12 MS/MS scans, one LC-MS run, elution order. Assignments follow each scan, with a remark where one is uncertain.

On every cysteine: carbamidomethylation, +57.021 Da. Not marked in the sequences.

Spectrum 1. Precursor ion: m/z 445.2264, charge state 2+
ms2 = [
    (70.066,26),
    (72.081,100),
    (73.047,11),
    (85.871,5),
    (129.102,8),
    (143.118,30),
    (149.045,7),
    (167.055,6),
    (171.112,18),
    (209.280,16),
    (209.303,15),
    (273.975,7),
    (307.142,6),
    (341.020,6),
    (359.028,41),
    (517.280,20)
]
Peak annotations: y2+ 307.14 | y4+ 517.28 | b2+ 171.11 | y1-H2O+ 129.10 | a2+ 143.12 | immonium P 70.07 | immonium V 72.08
Interpretation: VASDPICK
P(correct): 0.90
Other possibilities: none in contention

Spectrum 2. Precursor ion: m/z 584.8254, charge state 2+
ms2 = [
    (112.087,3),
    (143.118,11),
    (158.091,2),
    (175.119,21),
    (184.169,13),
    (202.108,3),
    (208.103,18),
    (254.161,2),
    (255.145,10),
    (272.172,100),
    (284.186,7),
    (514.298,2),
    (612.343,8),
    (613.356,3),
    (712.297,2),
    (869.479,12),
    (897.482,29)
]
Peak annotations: y1+ 175.12 | y2+ 272.17 | y4+ 514.30 | b8+ 897.48 | y1-NH3+ 158.09 | y2-H2O+ 254.16 | y2-NH3+ 255.15 | a2+ 143.12 | a8+ 869.48 | immonium R-NH3 112.09
Interpretation: AVDNRVIEPR
P(correct): 0.90
Other possibilities: none in contention

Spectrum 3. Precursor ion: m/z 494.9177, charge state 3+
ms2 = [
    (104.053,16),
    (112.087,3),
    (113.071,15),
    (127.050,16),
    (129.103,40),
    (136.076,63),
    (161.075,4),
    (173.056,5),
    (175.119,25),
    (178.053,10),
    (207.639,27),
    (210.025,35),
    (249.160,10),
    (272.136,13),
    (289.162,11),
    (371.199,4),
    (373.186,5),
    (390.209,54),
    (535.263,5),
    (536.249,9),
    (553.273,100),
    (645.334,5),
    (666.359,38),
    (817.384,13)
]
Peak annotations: y1+ 175.12 | y2+ 289.16 | y3+ 390.21 | y4+ 553.27 | y5+ 666.36 | b2+ 173.06 | b8+ 817.38 | y2-NH3+ 272.14 | y3-NH3+ 373.19 | y4-H2O+ 535.26 | y4-NH3+ 536.25 | immonium M 104.05 | immonium R-NH3 112.09 | immonium Y 136.08
Interpretation: GDKKAEGMLYTNR
P(correct): 0.99
Other possibilities: none in contention

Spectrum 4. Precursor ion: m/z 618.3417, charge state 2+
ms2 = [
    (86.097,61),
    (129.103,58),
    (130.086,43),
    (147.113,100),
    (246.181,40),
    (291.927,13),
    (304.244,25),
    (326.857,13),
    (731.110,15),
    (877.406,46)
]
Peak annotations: y1+ 147.11 | y2+ 246.18 | b7+ 877.41 | y1-H2O+ 129.10 | y1-NH3+ 130.09 | immonium L/I 86.10
Interpretation: KRQFSDDIVK
P(correct): 0.90
Other possibilities: none in contention

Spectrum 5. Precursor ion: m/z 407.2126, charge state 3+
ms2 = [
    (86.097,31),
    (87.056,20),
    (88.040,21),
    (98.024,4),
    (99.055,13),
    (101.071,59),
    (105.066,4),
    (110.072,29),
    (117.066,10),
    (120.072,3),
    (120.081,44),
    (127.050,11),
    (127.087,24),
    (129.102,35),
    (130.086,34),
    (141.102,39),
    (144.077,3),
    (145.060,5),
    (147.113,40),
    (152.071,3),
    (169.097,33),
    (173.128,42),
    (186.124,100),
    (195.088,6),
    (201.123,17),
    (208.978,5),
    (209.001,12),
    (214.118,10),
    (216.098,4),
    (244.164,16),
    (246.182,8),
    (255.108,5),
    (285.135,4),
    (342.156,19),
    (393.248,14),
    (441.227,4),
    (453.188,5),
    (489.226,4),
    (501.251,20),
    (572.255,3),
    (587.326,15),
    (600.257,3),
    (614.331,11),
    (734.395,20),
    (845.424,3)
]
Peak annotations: y1+ 147.11 | y2+ 246.18 | y3+ 393.25 | y5+ 587.33 | y6+ 734.40 | b2+ 214.12 | y1-H2O+ 129.10 | y1-NH3+ 130.09 | y7-NH3+ 845.42 | a1+ 87.06 | a2+ 186.12 | int. GS-CO 117.07 | int. GS-H2O 127.05 | int. GS 145.06 | int. GH 195.09 | int. SQ 216.10 | int. HF 285.14 | int. FGH 342.16 | int. FGHF 489.23 | immonium Q 101.07 | immonium H 110.07 | immonium F 120.08
Interpretation: NVGSQFGHFVK
P(correct): 0.99
Other possibilities: none in contention

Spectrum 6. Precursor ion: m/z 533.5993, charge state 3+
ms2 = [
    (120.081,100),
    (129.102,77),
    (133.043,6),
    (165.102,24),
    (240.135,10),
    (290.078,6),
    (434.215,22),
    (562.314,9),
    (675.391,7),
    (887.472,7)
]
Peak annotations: y3+ 434.22 | y4+ 562.31 | y5+ 675.39 | y7+ 887.47 | int. CE 290.08 | immonium F 120.08 | immonium C(cam) 133.04
Interpretation: FCEKFPDLKVCR
P(correct): 0.90
Other possibilities: none in contention

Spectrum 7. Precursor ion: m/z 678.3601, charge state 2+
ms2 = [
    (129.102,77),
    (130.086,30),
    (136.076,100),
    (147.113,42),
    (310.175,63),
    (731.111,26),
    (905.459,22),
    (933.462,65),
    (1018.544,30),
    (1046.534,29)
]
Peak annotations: y1+ 147.11 | y2+ 310.18 | b8+ 933.46 | b9+ 1046.53 | y1-H2O+ 129.10 | y1-NH3+ 130.09 | a8+ 905.46 | a9+ 1018.54 | immonium Y 136.08
Interpretation: GLEGRWYAIYK
P(correct): 0.90
Other possibilities: none in contention

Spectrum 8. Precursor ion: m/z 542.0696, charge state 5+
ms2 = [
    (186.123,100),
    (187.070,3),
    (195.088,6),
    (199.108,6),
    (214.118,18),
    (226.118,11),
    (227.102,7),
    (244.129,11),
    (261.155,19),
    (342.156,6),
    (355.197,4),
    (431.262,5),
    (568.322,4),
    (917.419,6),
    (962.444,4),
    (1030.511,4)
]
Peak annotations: y2+ 261.16 | y4+ 431.26 | y5+ 568.32 | y8+ 962.44 | b2+ 214.12 | y2-NH3+ 244.13 | a2+ 186.12 | int. GH 195.09 | int. PE-CO 199.11 | int. PE 227.10 | int. FGH 342.16 | int. PEK 355.20
Interpretation: NVGSQFGHFVGIFPEKCSFHGIKN
P(correct): 0.60
Other possibilities: something else, probability 0.40

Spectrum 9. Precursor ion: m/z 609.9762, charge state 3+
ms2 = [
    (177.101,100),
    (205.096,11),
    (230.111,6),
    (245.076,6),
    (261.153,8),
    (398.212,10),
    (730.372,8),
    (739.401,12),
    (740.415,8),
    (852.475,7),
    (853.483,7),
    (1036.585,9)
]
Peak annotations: y2+ 261.15 | y3+ 398.21 | y6+ 739.40 | b2+ 205.10 | a2+ 177.10 | int. TQ 230.11 | int. DE 245.08
Interpretation: GFDENTQALILDLHNK
P(correct): 0.90
Other possibilities: none in contention

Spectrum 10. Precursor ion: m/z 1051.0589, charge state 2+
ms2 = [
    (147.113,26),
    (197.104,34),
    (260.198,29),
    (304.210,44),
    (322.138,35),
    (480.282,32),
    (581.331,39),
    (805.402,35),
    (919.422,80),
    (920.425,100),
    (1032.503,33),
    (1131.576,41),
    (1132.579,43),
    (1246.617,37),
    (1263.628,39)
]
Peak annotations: y1+ 147.11 | y2+ 260.20 | y4+ 480.28 | y5+ 581.33 | b8+ 919.42 | b9+ 1032.50 | b10+ 1131.58 | b2-NH3+ 197.10 | int. TGY 322.14 | b10+ isotope 1132.58
Interpretation: GRQFLSDDIVNKFTGYLK
P(correct): 0.90
Other possibilities: none in contention

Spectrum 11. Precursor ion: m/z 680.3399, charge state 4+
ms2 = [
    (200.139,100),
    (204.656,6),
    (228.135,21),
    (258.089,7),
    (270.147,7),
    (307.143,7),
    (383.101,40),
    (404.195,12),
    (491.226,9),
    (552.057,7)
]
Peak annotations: y2+ 307.14 | y3+ 404.20 | y4+ 491.23 | b2+ 228.14 | a2+ 200.14 | int. PC 258.09
Interpretation: NIVSTIDHYKQHWETVLYSPCK
P(correct): 0.60
Other possibilities: something else, probability 0.40

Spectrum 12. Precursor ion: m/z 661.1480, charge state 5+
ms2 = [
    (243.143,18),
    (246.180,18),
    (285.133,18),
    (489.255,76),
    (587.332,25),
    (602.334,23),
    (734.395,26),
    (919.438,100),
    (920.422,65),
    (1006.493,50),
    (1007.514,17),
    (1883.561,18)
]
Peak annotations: y2+ 246.18 | y5+ 587.33 | y6+ 734.40 | y9+ 1006.49 | b4+ 489.26 | b5+ 602.33 | b8+ 919.44 | int. NK 243.14 | int. HF 285.13
Interpretation: GRQFLSDDIVNKFTGYLKNVGSQFGHFVK
P(correct): 0.90
Other possibilities: none in contention

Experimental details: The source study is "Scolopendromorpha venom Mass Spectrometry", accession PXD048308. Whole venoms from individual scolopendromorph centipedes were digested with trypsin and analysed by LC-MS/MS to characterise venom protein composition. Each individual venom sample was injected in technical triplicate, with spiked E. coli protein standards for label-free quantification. Sample conditions: organism: Hemiscolopendra marginata; material: whole venom; extract: tryptic digest with spiked E. coli protein standards. The peptides result from digestion with trypsin. The data come from Q Exactive HF.